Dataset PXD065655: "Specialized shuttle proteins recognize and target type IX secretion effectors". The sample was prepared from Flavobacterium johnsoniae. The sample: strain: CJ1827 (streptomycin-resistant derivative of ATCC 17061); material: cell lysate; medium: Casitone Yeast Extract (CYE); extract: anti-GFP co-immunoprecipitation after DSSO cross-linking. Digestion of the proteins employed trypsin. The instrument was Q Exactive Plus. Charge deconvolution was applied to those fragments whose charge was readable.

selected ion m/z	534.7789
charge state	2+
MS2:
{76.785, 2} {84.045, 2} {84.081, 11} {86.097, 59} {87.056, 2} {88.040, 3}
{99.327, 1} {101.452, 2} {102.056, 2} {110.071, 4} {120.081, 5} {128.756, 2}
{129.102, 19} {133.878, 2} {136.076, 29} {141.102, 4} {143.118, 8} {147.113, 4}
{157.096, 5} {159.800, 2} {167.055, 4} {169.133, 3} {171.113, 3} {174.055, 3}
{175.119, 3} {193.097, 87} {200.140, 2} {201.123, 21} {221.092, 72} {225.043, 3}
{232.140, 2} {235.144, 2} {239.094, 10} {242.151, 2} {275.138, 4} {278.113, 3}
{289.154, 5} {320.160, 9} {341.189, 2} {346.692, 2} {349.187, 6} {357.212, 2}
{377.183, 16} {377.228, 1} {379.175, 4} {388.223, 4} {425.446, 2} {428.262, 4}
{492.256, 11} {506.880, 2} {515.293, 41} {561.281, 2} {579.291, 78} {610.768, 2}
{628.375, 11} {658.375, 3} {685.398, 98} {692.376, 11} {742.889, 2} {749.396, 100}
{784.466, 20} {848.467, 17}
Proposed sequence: GYVGISIM(+15.99)GR (prob. 0.50); alternatively GYVGISLM(+15.99)GR (prob. 0.50)
The sequence fits with Ile and with Leu.
Neutral mass: 1067.543 Da
Annotation for the first candidate:
- 86.097: immonium L/I
- 129.102: int(VG-CO)
- 136.076: immonium Y
- 143.118: int(GI-CO)
- 157.096: int(VG)
- 171.113: int(GI)
- 175.119: y1
- 193.097: a2
- 201.123: int(IS)
- 221.092: b2
- 232.140: y2
- 320.160: b3
- 346.692: y6^2+
- 349.187: a4
- 357.212: int(VGIS)
- 377.183: b4
- 379.175: y3
- 428.262: y4-CH4SO
- 492.256: y4
- 515.293: y5-CH4SO
- 561.281: y5-H2O
- 579.291: y5
- 628.375: y6-CH4SO
- 685.398: y7-CH4SO
- 692.376: y6
- 749.396: y7
- 784.466: y8-CH4SO
- 848.467: y8